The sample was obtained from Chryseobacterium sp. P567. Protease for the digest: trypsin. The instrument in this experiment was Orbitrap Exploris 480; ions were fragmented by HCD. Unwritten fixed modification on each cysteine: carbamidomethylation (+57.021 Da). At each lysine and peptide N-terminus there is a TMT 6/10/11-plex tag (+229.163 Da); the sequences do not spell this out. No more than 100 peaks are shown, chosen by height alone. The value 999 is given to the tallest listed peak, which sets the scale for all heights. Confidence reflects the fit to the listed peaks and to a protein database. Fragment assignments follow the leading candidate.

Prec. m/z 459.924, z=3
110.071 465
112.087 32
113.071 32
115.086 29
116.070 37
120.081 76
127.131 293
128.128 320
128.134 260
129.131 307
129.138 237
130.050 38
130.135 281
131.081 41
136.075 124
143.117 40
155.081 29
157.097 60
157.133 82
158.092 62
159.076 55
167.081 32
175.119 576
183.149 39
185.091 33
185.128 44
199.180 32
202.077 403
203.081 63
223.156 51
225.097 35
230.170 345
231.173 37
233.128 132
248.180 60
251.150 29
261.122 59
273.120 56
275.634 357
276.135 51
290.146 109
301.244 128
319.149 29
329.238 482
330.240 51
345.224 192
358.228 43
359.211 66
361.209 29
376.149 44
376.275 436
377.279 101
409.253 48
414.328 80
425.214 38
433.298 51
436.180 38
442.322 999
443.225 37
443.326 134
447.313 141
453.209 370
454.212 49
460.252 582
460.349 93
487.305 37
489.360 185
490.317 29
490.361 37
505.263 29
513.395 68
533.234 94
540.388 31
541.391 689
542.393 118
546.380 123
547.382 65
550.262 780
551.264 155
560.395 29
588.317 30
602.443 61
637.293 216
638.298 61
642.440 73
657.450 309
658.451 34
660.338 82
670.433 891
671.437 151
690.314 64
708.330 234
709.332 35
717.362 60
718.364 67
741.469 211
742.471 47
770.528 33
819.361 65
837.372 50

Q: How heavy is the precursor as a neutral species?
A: The neutral mass is 1376.750 Da, from (m/z − 1.00728) × 3.

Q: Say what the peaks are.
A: immonium R-NH3 112.087, reporter ion 127.131, reporter ion 128.128, reporter ion 128.134, reporter ion 129.131, reporter ion 129.138, reporter ion 130.135, int(AS-CO) 131.081, immonium Y 136.075, int(SP-CO) 157.097, y1-NH3 158.092, int(AS) 159.076, int(SP-H2O) 167.081, y1 175.119, int(SP) 185.091, tag ion 230.170, tag ion iso1 231.173, int(PY-CO) 233.128, int(PY) 261.122, y2-NH3 273.120, y4 2+ 275.634, y4 2+ iso1 276.135, y2 290.146, a1 301.244, y5 2+ 319.149, b1 329.238, b1 iso1 330.240, int(PYD) 376.149, a2 414.328, y3-NH3 436.180, b2 442.322, b2 iso1 443.326, y3 453.209, y3 iso1 454.212, a3 513.395, y4-NH3 533.234, b3 541.391, b3 iso1 542.393, y4 550.262, y4 iso1 551.264, y5 637.293, y5 iso1 638.298, a4 642.440, b4 670.433, b4 iso1 671.437, y6-H2O 690.314, y6 708.330, y6 iso1 709.332, b5 741.469, b5 iso1 742.471, y7-H2O 819.361, y7 837.372

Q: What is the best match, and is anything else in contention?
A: VLVEASPYDR (high, 99%)